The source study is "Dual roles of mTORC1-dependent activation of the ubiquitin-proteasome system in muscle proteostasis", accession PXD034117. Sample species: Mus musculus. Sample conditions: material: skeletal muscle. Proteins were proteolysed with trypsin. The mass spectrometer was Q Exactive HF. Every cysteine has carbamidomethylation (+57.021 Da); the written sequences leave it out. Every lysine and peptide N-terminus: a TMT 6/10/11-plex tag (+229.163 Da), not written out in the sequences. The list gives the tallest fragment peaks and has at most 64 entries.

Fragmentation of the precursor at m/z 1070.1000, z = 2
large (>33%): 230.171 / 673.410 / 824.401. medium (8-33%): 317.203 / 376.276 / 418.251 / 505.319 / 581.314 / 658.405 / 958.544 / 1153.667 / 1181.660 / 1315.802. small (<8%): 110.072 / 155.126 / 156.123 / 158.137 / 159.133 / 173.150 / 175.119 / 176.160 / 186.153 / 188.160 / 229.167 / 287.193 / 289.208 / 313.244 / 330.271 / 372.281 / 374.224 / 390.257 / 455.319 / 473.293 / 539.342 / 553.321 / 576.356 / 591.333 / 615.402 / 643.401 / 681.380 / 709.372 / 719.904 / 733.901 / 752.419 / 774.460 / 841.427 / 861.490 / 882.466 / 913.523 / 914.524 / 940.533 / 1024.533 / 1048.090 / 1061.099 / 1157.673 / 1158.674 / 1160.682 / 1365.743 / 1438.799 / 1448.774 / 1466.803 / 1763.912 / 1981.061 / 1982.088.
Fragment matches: y1 at 376.276; y2 at 505.319; y3 at 576.356; y4 at 673.410; y5 at 774.460; y6 at 861.490; y7 at 958.544; y8 at 1315.802; y8++ at 658.405; b1 at 317.203; b2 at 418.251; b3 at 581.314; b4 at 709.372; b5 at 824.401; b6 at 1181.660; b6++ at 591.333; b8 at 1365.743; b9 at 1466.803; b9++ at 733.901; b12 at 1763.912; b12++ at 882.466; y7-H2O at 940.533; b9-H2O at 1448.774; a1 at 289.208; a2 at 390.257; a3 at 553.321; a4 at 681.380; a6 at 1153.667; a9 at 1438.799; precursor-H2O++ at 1061.099; KP internal at 455.319; DK internal at 473.293; KPST internal at 643.401; tag ion at 230.171
Interpretation: STYQDKPSTPAEK
Conf.: 99%
Explained intensity: 80%
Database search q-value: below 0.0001
Protein: Calpastatin (Cast, P51125)
Protein's organism: Mus musculus
Order not shown by the fragments: none